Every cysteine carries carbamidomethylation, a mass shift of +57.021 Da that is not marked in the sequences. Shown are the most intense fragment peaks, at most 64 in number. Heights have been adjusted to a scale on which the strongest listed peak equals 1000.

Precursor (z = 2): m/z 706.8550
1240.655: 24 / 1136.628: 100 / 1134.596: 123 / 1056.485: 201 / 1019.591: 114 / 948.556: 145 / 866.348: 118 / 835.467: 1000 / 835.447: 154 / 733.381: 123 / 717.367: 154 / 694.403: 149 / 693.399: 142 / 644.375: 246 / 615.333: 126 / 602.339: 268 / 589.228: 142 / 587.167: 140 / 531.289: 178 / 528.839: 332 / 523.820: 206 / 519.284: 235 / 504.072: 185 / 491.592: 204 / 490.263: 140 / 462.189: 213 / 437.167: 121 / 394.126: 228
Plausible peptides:
- YDDALAAFQLASK (0.90)
Calculated mass: 1411.6983 Da | Bond coverage: 4 of 12 | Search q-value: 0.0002 | From protein: RNA polymerase II-associated protein 3 isoform X1 (LOC104223986, A0A1U7WHW4) | Location: 93-105 | Observed mass: 1411.695 Da
Peak assignments:
b3: 394.126
y6: 693.399
y8: 835.467
y9: 948.556
y10: 1019.591

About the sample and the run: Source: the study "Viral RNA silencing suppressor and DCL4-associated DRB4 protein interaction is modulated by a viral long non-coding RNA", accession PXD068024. The sample under study is from Nicotiana benthamiana. Agroinfiltrated leaves; biotin 200 µM for 6 h; RIPA lysis, desalting, streptavidin bead enrichment, on-bead trypsin digestion; nanoElute 2 with timsTOF Pro 2, DDA. Anti-Flag immunoprecipitation runs on Q Exactive Plus. Sample details: material: leaf; treatment: TurboID-EYFP-p14 (bait); extract: streptavidin enrichment of biotinylated proteins; dose: 200 µM biotin; time: 40 h post-infiltration plus 6 h biotin; method: timsTOF Pro 2, DDA. The protease here was trypsin.